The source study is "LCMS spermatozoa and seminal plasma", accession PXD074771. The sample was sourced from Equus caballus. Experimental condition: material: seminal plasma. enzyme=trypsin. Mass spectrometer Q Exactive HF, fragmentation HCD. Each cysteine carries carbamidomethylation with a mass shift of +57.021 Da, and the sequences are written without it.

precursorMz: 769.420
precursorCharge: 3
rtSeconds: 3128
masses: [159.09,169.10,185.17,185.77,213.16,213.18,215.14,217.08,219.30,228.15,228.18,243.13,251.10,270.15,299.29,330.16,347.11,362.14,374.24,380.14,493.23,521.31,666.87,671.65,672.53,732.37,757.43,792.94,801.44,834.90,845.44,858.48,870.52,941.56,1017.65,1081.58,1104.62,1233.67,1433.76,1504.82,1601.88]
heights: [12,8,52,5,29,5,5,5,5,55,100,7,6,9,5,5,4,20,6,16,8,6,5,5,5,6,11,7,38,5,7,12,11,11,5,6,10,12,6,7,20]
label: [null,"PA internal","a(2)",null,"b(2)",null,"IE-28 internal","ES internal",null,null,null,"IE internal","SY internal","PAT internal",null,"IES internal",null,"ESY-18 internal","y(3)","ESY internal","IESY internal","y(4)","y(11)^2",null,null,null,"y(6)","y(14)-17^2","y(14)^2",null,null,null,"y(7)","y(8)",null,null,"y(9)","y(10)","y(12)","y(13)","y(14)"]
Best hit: VIESYLPATVEYALHVFNLK (prob. 99%)
Modifications: none; Formula: C110H168N24O30; Intensity explained: 57%; Cleavages seen: 12 of 19; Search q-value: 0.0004; Protein match: Cystatin 9 like (CST9L, F6RHU9); Position in protein: 50-69; Organism: Equus caballus; Order taken from the database: V1-I2, E3-L6, H15-V16, N18-K20